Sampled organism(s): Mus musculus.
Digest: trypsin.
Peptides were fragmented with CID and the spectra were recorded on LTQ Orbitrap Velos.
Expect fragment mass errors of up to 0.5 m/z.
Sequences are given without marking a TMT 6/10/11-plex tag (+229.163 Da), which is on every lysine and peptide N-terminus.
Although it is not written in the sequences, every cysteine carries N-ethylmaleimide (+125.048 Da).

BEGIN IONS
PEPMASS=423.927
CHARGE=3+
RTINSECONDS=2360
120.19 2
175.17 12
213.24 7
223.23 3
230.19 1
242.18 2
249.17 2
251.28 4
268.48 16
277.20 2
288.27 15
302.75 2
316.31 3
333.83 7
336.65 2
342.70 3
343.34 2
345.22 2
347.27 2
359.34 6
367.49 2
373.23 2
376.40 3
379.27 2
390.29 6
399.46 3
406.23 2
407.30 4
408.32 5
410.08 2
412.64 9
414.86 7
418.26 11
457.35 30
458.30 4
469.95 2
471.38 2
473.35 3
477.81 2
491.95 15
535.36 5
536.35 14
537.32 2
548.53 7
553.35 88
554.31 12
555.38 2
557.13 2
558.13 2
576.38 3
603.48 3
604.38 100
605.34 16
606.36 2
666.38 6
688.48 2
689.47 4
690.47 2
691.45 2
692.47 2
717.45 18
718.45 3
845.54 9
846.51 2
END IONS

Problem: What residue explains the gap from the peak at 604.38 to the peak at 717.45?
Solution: Spacing 113.07 -> leucine or isoleucine (L/I), residue mass 113.08.

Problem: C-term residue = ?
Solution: That is arginine (R).

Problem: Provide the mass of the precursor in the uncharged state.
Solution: It is 1268.759 Da, since (m/z − 1.00728) × 3 gives that value.

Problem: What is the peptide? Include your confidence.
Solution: LNFLQHIR, 95%

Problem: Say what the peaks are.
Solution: y1 175.17 | y4++ 277.20 | y2 288.27 | y5++ 333.83 | b1 343.34 | b4++ 359.34 | precursor-H2O+++ 418.26 | b2 457.35 | b2 isotope 458.30 | b6++ 491.95 | y4-NH3 536.35 | y4-NH3 isotope 537.32 | b7++ 548.53 | y4 553.35 | y4 isotope 554.31 | a3 576.38 | b3 604.38 | b3 isotope 605.34 | y5 666.38 | b4 717.45 | b4 isotope 718.45 | b5 845.54 | b5 isotope 846.51